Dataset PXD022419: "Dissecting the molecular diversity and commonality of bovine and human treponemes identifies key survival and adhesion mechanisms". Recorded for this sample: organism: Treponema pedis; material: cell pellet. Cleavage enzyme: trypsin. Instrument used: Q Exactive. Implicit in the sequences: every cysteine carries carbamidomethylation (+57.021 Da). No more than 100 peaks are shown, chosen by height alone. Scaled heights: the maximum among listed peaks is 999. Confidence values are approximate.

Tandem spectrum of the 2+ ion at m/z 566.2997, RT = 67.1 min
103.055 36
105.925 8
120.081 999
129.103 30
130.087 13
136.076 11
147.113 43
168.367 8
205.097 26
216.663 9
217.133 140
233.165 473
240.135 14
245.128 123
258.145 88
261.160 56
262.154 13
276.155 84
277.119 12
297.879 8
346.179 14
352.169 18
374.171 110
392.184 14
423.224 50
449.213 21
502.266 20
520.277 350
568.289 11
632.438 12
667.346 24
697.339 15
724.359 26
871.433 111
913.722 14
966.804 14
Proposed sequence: FIFGFPFEK
Confidence: very strong, 99%
Modified residues: none; Chemical formula: C60H78N10O12; Theoretical neutral mass: 1130.5801 Da; Precursor mass error: +4.2 ppm; Matched intensity: 91%; Backbone bonds with an ion: 6 of 8; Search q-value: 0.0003; Protein: Uncharacterized protein (TPE_1910, S6A8T4); Location: 132-140
Peaks accounted for: F immonium 120.081, a2 233.165, y4 520.277, int FP-CO 217.133, int FP 245.128, y7 871.433, int PFE 374.171, y2-H2O 258.145, y2 276.155, b2 261.160, y3 423.224, y1 147.113, y1-H2O 129.103, int FG 205.097, y5 667.346, y4-H2O 502.266, y1-NH3 130.087, int FE 277.119